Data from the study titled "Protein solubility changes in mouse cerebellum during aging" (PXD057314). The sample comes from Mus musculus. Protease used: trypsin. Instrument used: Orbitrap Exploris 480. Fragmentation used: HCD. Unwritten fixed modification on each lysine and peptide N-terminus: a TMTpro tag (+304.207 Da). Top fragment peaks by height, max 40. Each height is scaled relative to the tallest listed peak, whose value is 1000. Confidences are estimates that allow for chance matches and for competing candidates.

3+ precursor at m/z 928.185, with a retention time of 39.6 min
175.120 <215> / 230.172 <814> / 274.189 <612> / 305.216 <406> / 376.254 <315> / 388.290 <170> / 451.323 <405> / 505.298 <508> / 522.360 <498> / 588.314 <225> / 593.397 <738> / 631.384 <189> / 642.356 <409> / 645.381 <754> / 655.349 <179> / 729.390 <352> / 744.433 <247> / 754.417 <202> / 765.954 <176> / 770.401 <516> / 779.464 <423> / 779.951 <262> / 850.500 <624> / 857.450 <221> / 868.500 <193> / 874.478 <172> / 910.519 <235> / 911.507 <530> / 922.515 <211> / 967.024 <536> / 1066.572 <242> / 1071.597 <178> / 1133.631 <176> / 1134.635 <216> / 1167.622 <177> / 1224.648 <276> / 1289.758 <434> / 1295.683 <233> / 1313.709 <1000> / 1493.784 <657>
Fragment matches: 451.32: y1; 522.36: y2; 593.40: y3; 779.46: y5; 850.50: y6; 1066.57: y8; 1167.62: y9; 1224.65: y10; 1295.68: y11; 1493.78: y13; 376.25: b1; 505.30: b2; 642.36: b3; 729.39: b4; 857.45: b6; 1289.76: b7; 645.38: b7^2; 744.43: b9^2; 779.95: b10^2; 967.02: b14^2; 922.52: precursor-NH3^3; 305.22: whole tag
Best candidate: AEHSAGKPTAGTTDAGEAAK
How sure: 0.99
Formula: C100[13C]21H199N27[15N]6O40; Theoretical neutral mass: 2781.5079 Da; Share of listed intensity explained: 60%; Bond coverage: 15 of 19; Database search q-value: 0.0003; Source protein: MAP7 domain-containing protein 2 (Map7d2, A2AG50); Location: 432-451; Measured neutral mass: 2781.533 Da; Stretches of unproven order: A5-G6, P8-T9, T13-D14, G16-E17